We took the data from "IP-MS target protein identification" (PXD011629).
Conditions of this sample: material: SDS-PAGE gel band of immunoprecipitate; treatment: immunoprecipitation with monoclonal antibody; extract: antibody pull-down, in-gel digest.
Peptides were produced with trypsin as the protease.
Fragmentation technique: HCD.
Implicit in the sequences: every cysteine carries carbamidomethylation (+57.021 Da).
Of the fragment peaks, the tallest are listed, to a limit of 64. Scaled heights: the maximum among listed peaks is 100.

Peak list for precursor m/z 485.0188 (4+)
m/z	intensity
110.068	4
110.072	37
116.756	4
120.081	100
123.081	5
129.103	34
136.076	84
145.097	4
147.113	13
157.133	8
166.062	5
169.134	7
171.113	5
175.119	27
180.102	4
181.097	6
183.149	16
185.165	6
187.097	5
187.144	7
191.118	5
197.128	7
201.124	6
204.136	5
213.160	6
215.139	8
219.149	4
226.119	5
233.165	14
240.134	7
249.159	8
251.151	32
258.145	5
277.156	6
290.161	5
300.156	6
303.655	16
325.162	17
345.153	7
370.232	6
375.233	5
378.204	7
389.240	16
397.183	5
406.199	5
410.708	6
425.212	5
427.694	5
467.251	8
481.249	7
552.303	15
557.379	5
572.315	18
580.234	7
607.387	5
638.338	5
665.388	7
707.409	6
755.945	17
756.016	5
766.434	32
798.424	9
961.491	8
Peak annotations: y1 147.113, y3 389.240, y4 552.303, y5 665.388, y6 766.434, b4 481.249, b7 798.424, b8 961.491, y1-H2O 129.103, y2-H2O 258.145, internal IG 171.113, internal IT-CO 187.144, internal IT-H2O 197.128, internal IT 215.139, internal LY-CO 249.159, internal LY 277.156, internal TLY 378.204, internal YIE 406.199, H immonium 110.072, F immonium 120.081, Y immonium 136.076
Top candidate: KHSQFIGYPITLYIEK
Est. probability: 0.35
Alternatives: KHSQFIGYPITLYLEK (0.30); KHSQFLGYPITLYLEK (0.30)